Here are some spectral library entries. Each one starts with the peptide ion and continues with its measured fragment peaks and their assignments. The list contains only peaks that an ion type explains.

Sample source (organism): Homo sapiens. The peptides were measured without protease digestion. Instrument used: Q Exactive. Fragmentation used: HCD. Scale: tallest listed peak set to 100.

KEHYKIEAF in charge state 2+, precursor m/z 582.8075
84.081	100	immonium K-NH3
86.097	34	immonium L/I
101.108	10	a1+
110.072	11	immonium H
120.081	27	immonium F
136.076	20	immonium Y
166.086	44	y1+
201.087	18	internal EA
230.150	18	a2+
237.123	25	y2+
240.134	40	b2-H2O+
243.134	9	internal IE
258.145	18	b2+
395.204	13	b3+
454.237	27	y7++
464.749	17	b7++
500.267	49	b8++
558.266	13	b4+
573.800	17	p-H2O++
574.296	19	p-NH3++
607.345	9	y5+
770.408	14	y6+
781.435	8	b6-H2O+
799.443	9	b6+
907.469	21	y7+
928.484	12	b7+
Confidence: almost certain, 99%

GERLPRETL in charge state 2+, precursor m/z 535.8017
74.061	11	immonium T
86.097	68	immonium L/I
102.055	10	immonium E
132.102	58	y1+
159.077	20	a2+
187.071	34	b2+
231.096	9	internal ET
233.149	30	y2+
326.146	24	b3-NH3+
343.173	37	b3+
355.209	35	b6++
411.219	10	b7-NH3++
419.729	39	b7++
442.770	100	y7++
456.255	25	b4+
461.738	37	b8-NH3++
470.254	20	b8++
526.796	30	p-H2O++
527.292	52	p-NH3++
615.345	73	y5+
728.429	54	y6+
821.422	36	b7-NH3+
922.469	11	b8-NH3+
Confidence: almost certain, 99%

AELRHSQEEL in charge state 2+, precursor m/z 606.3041
84.045	11	immonium E-H2O
86.097	33	immonium L/I
101.071	11	immonium Q
102.055	15	immonium E
110.072	17	immonium H
132.102	20	y1+
173.092	14	a2+
201.088	13	b2+
243.134	32	y2-H2O+
402.708	10	b7-H2O++
411.715	17	b7++
467.234	11	b8-H2O++
470.275	10	b4+
476.235	63	b8++
531.756	20	b9-H2O++
532.248	15	b9-NH3++
540.758	100	b9++
597.303	49	p-H2O++
822.422	17	b7+
951.467	19	b8+
Confidence: almost certain, 99%